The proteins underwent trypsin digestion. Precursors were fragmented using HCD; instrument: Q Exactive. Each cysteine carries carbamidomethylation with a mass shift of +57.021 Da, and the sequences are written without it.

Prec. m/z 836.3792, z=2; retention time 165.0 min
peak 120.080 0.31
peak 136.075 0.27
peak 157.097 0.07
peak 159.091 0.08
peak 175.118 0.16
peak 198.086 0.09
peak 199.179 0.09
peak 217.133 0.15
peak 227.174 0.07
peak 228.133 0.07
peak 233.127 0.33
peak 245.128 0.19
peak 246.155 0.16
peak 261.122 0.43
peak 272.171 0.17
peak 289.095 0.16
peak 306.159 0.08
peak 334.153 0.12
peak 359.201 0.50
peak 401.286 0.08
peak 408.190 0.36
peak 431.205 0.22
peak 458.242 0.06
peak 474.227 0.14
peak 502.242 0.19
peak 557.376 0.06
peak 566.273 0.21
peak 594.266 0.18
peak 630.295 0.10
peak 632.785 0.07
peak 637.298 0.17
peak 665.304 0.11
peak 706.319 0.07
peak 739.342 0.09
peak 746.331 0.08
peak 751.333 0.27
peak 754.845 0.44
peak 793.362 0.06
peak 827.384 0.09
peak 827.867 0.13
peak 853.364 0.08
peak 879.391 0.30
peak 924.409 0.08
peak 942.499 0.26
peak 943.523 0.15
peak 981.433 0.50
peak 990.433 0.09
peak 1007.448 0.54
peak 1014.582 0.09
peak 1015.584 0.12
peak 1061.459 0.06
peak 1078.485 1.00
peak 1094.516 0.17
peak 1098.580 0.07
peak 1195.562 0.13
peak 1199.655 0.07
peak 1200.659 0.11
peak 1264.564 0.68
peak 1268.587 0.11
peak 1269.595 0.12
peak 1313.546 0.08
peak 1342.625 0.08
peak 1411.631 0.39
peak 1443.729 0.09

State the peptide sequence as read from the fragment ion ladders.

Precursor m/z 836.3792, charge 2+, neutral mass 1670.744 Da.

The y ladder begins at 19.018 (water plus a proton) and is read from the C-terminus:
y1 175.118: +156.100 = R
y2 272.171: +97.053 = P
y3 359.201: +87.030 = S
y4 474.227: +115.026 = D
y6 751.333: +277.106 = tentatively N + Y, order unknown
y7 879.391: +128.058 = Q
y8 1007.448: +128.057 = Q
y9 1078.485: +71.037 = A
y10 1264.564: +186.079 = W
y11 1411.631: +147.067 = F
Gap from the last y ion to MH+: 260.12 = tentatively L/I + M(+15.99), or P + Y, order unknown

b series | from N-terminus | start H+ (1.007):
b2 261.122: +260.115 = tentatively L/I + M(+15.99), or P + Y, order unknown
b3 408.190: +147.068 = F
b4 594.266: +186.076 = W
b5 665.304: +71.038 = A
b6 793.362: +128.058 = Q
b(n) 1313.546: +520.184 = unidentified residues
Difference between MH+ less water and the last b ion: 340.19 = unidentified residues

Reading, N- to C-terminus: [260.115 Da]FWAQQ[277.106 Da]DSPR (unresolved stretches are given as masses).

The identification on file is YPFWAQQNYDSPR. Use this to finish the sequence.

260.115 = YP (calculated 260.116)
277.106 = NY (calculated 277.106)
Whole peptide: calculated 1670.748 Da, measured 1670.744.

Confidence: 99%
Fragment assignments:
* 120.080 = F immonium
* 136.075 = Y immonium
* 159.091 = W immonium
* 175.118 = y1
* 217.133 = PF-CO internal
* 233.127 = a2
* 245.128 = PF internal
* 261.122 = b2
* 272.171 = y2
* 306.159 = FW-CO internal
* 334.153 = FW internal
* 359.201 = y3
* 408.190 = b3
* 431.205 = PFW internal
* 474.227 = y4
* 502.242 = PFWA internal
* 566.273 = a4
* 594.266 = b4
* 630.295 = PFWAQ internal
* 632.785 = y10 2+
* 665.304 = b5
* 706.319 = y11 2+
* 746.331 = y12-NH3 2+
* 751.333 = y6
* 754.845 = y12 2+
* 793.362 = b6
* 827.867 = parent-NH3 2+
* 879.391 = y7
* 1007.448 = y8
* 1061.459 = y9-NH3
* 1078.485 = y9
* 1264.564 = y10
* 1313.546 = b10
* 1411.631 = y11